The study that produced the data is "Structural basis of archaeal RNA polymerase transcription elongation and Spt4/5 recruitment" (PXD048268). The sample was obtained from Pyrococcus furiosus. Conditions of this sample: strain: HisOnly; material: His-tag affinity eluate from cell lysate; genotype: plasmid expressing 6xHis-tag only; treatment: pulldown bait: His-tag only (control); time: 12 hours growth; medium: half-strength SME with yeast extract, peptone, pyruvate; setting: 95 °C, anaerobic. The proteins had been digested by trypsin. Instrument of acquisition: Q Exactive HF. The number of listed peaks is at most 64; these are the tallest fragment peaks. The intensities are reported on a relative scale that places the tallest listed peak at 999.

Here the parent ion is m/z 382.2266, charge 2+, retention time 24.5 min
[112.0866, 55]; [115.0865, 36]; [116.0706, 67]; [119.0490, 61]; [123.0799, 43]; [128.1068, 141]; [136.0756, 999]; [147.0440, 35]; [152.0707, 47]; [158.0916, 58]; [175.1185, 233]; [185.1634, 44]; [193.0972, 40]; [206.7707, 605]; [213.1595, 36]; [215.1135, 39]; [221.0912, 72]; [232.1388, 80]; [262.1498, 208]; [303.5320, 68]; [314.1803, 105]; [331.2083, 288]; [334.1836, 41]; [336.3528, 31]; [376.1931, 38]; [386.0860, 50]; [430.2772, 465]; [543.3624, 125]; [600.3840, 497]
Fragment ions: Imm-R-17 112.0866; Imm-Y 136.0756; y1-17 158.0916; y1 175.1185; int. IV-28 185.1634; a2 193.0972; int. IV 213.1595; y2-17 215.1135; b2 221.0912; y2 232.1388; y3-17 314.1803; y3 331.2083; y4 430.2772; y5 543.3624; y6 600.3840
Best candidate: YGIVVGR (prob. 0.99)
Monoisotopic mass: 762.4388 Da | Precursor mass error: -0.2 ppm | Intensity explained: 68% | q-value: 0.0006 | From protein: Small ribosomal subunit protein uS5 (rps5, Q8U017) | Location: 221-227 | Taxon: Pyrococcus furiosus | Residues whose order the peaks leave open: none